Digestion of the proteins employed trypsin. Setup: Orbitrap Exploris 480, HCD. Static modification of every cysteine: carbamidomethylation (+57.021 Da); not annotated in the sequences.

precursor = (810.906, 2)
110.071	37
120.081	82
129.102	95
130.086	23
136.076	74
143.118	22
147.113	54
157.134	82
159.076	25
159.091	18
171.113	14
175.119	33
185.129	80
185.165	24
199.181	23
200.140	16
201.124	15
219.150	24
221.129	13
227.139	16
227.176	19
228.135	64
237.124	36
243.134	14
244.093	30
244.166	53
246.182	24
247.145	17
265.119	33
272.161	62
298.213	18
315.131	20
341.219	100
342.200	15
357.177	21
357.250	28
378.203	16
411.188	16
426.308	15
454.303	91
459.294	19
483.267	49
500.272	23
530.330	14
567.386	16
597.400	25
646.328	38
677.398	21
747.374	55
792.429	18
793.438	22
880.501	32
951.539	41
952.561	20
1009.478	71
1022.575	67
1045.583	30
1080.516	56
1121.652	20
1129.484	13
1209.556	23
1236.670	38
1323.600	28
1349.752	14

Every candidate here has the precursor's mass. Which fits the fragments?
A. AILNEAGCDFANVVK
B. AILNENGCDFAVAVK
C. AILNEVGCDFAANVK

A, i.e. AILNEAGCDFANVVK. Ion types: b and y; matched: 12 for A, 7 for B and 7 for C.

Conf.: near certain
Peak identities: imm(F) = 120.081; y_1-H2O = 129.102; y_1-NH3 = 130.086; y_1 = 147.113; a_2 = 157.134; b_2 = 185.129; y_2 = 246.182; b_3 = 298.213; int(NEA) = 315.131; int(ILN) = 341.219; int(LNE) = 357.177; y_4 = 459.294; y_5 = 530.330; y_6 = 677.398; y_7 = 792.429; y_9 = 1009.478; y_10 = 1080.516; y_11 = 1209.556; y_12 = 1323.600